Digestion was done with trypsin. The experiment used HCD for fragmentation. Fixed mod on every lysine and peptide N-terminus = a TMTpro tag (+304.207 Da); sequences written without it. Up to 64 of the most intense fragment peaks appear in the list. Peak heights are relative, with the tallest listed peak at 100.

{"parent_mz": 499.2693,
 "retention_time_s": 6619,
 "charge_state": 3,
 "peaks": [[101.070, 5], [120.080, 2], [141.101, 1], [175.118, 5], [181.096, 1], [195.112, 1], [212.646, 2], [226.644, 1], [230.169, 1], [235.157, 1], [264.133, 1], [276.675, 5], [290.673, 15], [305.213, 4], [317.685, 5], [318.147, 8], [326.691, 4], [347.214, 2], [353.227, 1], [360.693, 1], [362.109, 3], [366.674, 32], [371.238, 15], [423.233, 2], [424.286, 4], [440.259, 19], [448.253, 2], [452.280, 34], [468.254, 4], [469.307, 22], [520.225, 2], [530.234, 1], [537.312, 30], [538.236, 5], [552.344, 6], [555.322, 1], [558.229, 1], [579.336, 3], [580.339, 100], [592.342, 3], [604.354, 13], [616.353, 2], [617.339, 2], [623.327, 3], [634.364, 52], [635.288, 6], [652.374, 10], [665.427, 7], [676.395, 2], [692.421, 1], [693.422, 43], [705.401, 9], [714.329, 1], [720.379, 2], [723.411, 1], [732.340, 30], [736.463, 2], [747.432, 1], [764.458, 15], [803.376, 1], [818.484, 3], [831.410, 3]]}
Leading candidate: FQLAPPS[Phospho]PVR (0.98)
Chemical formula: C60[13C]7H108N15[15N]2O19P; Calculated mass: 1494.7921 Da; Cleavages seen: 8 of 9; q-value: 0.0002; Precursor neutral mass: 1494.786 Da
Matched peaks:
175.118  y1
371.238  y3
538.236  y4
635.288  y5
318.147  y5++
732.340  y6
366.674  y6++
803.376  y7
452.280  b1
580.339  b2
693.422  b3
764.458  b4
353.227  y3-H2O
440.259  y4-H3PO4
520.225  y4-H2O
537.312  y5-H3PO4
634.364  y6-H3PO4
714.329  y6-H2O
317.685  y6-H3PO4++
705.401  y7-H3PO4
818.484  y8-H3PO4
676.395  b3-NH3
747.432  b4-NH3
424.286  a1
552.344  a2
665.427  a3
736.463  a4
195.112  internal-PP
362.109  internal-PPS[Phospho]
558.229  internal-PPS[Phospho]PV
101.070  Imm-Q
120.080  Imm-F
305.213  intact tag